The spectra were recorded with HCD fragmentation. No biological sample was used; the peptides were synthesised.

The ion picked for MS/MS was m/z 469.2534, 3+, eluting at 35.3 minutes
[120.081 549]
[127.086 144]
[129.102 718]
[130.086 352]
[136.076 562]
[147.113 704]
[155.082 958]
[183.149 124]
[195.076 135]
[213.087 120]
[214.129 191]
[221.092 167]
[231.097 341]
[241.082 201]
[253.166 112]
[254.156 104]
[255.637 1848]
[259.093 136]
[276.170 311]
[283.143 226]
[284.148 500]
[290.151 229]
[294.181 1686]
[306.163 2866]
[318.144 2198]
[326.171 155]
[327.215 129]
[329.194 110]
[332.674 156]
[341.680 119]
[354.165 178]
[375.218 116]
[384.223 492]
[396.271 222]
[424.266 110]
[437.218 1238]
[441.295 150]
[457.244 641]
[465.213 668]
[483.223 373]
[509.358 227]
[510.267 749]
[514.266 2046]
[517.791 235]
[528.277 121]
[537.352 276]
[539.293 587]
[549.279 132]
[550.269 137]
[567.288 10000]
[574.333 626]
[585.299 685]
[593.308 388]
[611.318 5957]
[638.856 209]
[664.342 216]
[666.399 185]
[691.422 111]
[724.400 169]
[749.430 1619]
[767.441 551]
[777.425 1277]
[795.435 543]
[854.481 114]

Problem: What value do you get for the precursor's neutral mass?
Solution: Neutral mass = 3 × (m/z − 1.00728) = 1404.738 Da.

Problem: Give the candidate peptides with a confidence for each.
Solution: {"EEIRGPLPGYFK": "99%"}

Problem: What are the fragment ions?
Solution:
567.29 → b5-H2O
611.32 → y5
306.16 → y5 2+
318.14 → int PGY
514.27 → y4
255.64 → b4-H2O 2+
294.18 → y2
777.43 → b7-H2O
155.08 → int GP
510.27 → b4-H2O
129.10 → y1-H2O
147.11 → y1
585.30 → b5
465.21 → int PGYF
457.24 → y3
574.33 → y10 2+
136.08 → Y immonium
767.44 → a7
120.08 → F immonium
795.44 → b7
284.15 → b5-H2O 2+
130.09 → y1-NH3
231.10 → a2
276.17 → y2-H2O
517.79 → y9 2+
664.34 → b6-H2O
638.86 → y11 2+
241.08 → b2-H2O
214.13 → int RG
354.17 → b3-H2O
724.40 → y6
221.09 → int GY
332.67 → b6-H2O 2+
127.09 → int GP-CO
259.09 → b2
327.22 → int IRG
528.28 → b4
341.68 → b6 2+
424.27 → int IRGP

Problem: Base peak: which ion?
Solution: The peak at m/z 567.288 belongs to b5-H2O, i.e. the first 5 residues (EEIRG), charge 1+ after loss of water.

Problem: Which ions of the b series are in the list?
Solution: b2, b4, b5, b6 and b7.

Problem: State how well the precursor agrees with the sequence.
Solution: Error -1.3 ppm vs. calculated m/z 469.2540.